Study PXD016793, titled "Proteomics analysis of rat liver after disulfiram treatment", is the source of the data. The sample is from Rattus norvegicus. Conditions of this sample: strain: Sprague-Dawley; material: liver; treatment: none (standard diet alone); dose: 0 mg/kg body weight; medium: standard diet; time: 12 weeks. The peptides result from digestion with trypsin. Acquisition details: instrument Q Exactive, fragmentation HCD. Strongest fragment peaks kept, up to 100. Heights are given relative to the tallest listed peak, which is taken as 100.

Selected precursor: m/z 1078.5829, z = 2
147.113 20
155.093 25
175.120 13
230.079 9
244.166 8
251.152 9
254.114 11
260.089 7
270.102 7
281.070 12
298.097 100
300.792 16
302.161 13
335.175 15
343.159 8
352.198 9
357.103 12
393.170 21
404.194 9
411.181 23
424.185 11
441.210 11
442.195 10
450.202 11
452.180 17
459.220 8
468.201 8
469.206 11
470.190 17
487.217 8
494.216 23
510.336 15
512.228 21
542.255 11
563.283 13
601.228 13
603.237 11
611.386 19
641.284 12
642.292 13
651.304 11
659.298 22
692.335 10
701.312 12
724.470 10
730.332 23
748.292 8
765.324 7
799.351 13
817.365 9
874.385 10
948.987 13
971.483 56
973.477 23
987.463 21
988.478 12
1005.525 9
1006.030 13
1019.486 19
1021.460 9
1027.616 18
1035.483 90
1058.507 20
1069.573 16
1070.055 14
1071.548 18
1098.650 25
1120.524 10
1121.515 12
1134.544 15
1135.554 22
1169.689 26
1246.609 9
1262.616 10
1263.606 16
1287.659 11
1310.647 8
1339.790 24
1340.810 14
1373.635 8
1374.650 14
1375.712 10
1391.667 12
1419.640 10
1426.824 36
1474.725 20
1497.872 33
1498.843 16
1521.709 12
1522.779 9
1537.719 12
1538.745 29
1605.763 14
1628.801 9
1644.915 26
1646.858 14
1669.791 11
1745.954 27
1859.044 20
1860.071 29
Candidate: HC(cam)LTFASGLAATTTITHLLK (near certain)
Molecular formula: C96H158N26O28S
Calculated mass: 2155.1460 Da
Explained intensity: 41%
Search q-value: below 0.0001
Protein match: Cystathionine gamma-lyase (Cth, A0A0G2K3C5)
Location: 82-101
Measured neutral mass: 2155.151 Da
Stretches of unproven order: H1-C2, H17-L18
Fragment assignments: 147.113 (y1) | 510.336 (y4) | 611.386 (y5) | 724.470 (y6) | 1027.616 (y9) | 1098.650 (y10) | 1169.689 (y11) | 1339.790 (y13) | 1426.824 (y14) | 1497.872 (y15) | 1644.915 (y16) | 1859.044 (y18) | 298.097 (b2) | 411.181 (b3) | 512.228 (b4) | 659.298 (b5) | 730.332 (b6) | 817.365 (b7) | 874.385 (b8) | 987.463 (b9) | 1058.507 (b10) | 948.987 (b18^2+) | 1005.525 (b19^2+) | 393.170 (b3-H2O) | 494.216 (b4-H2O) | 641.284 (b5-H2O) | 799.351 (b7-H2O) | 1628.801 (b16-H2O) | 270.102 (a2) | 1069.573 (precursor-H2O^2+) | 1070.055 (precursor-NH3^2+) | 251.152 (HL internal) | 352.198 (ITH internal) | 1006.030 (b19^2+ 13C)